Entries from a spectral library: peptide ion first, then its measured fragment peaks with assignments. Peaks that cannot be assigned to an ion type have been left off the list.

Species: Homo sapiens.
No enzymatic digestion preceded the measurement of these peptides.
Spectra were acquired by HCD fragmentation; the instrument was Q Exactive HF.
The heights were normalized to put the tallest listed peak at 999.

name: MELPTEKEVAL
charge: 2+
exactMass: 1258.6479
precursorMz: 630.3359
MZ: [102.056,104.054,132.103,185.130,203.141,233.097,243.082,261.093,310.142,328.153,357.215,374.178,428.254,443.752,456.248,500.295,559.350,585.292,684.362,688.392,789.442,868.483,886.495,958.460,1057.530,1128.573]
i: [63,138,201,19,137,325,18,999,35,35,25,104,42,151,104,29,33,110,221,29,25,56,205,49,30,22]
label: ["immonium E","immonium M","y1","y2-H2O","y2","a2","b2-H2O","b2","internal PTE-H2O","internal PTE","internal KEV","b3","internal KEVA","y8++","internal PTEK","y9++","y5","internal PTEKE","internal PTEKEV","y6","y7","y8-H2O","y8","b8","b9","b10"]
Est. probability: 0.99

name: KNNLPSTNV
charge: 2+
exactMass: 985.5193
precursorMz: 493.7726
MZ: [70.066,72.080,74.061,84.082,86.098,87.057,118.088,214.120,232.131,235.642,284.168,315.169,318.680,333.179,369.204,442.282,470.276,517.267,567.327,626.367,636.355,654.363,727.414,737.402,755.409,841.458,869.456]
i: [887,47,195,550,517,71,919,48,293,43,87,41,47,109,108,186,999,132,54,74,143,276,250,94,182,81,278]
label: ["immonium P","immonium V","immonium T","immonium K-NH3","immonium L/I","immonium N","y1","y2-H2O","y2","b4++","b5++","y3-H2O","b6-H2O++","y3","b7-H2O++","a4","b4","y5","b5","a6","b6-H2O","b6","a7","b7-H2O","b7","a8","b8"]
Est. probability: 0.99

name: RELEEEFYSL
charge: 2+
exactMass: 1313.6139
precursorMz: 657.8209
MZ: [102.056,112.088,120.082,132.103,136.077,201.125,215.141,219.136,223.110,233.094,243.136,251.105,283.146,311.141,364.190,380.164,382.201,393.688,398.175,399.240,511.257,528.282,583.268,592.272,648.814,758.372,768.362,769.349,786.369,905.444,915.424,933.439,1068.508,1096.503,1155.547,1165.527,1183.538]
i: [98,14,546,293,999,94,26,674,69,20,17,161,37,25,37,19,41,16,23,21,26,71,16,18,17,47,15,17,529,138,21,618,261,288,17,44,42]
label: ["immonium E","immonium R-NH3","immonium F","y1","immonium Y","y2-H2O","internal EL-CO","y2","internal YS-CO","internal YS-H2O","internal EL","internal YS","internal FY-CO","internal FY","y3-H2O","internal FYS-H2O","y3","b6++","internal FYS","b3","b4-NH3","b4","b9-H2O++","b9++","precursor-H2O++","a6","b6-H2O","b6-NH3","b6","a7","b7-H2O","b7","a8","b8","a9","b9-H2O","b9"]
Est. probability: 0.99